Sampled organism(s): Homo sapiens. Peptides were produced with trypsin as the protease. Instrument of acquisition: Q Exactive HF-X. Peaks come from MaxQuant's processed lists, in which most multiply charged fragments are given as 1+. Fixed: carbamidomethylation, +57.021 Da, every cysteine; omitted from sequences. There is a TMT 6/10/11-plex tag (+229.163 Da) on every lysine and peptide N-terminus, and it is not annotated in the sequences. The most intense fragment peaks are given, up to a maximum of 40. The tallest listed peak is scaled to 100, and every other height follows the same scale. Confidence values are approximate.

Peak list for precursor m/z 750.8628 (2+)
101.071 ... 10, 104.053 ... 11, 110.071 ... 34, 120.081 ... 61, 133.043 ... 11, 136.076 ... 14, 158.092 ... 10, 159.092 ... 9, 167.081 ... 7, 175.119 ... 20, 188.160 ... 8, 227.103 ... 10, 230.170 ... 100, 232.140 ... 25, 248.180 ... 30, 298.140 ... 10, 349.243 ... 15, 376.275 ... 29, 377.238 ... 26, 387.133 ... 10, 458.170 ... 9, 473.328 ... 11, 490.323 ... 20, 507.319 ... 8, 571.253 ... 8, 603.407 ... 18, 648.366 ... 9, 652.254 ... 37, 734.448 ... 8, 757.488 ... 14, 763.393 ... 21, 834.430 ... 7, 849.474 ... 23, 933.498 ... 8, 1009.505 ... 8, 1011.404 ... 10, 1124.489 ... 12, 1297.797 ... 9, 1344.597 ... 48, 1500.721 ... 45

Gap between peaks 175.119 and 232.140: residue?
A difference of 57.021 is observed; it matches glycine (G), residue mass 57.021.

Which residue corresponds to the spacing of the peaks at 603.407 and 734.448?
gap=131.041; residue=methionine (M); residue mass=131.040

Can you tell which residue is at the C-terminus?
Arginine, symbol R.

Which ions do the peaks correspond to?
y1 (175.119), y2 (232.140), y5 (652.254), y8 (1011.404), y9 (1124.489), b1 (377.238), b2 (490.323), b3 (603.407), b4 (734.448), b5 (849.474), b6 (1009.505), y1-NH3 (158.092), a1 (349.243), precursor (1500.721), imm(M) (104.053), imm(F) (120.081), imm(C(cam)) (133.043), tag ion (230.170)

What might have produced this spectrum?
FILMDCMEGR
Certainty: 99%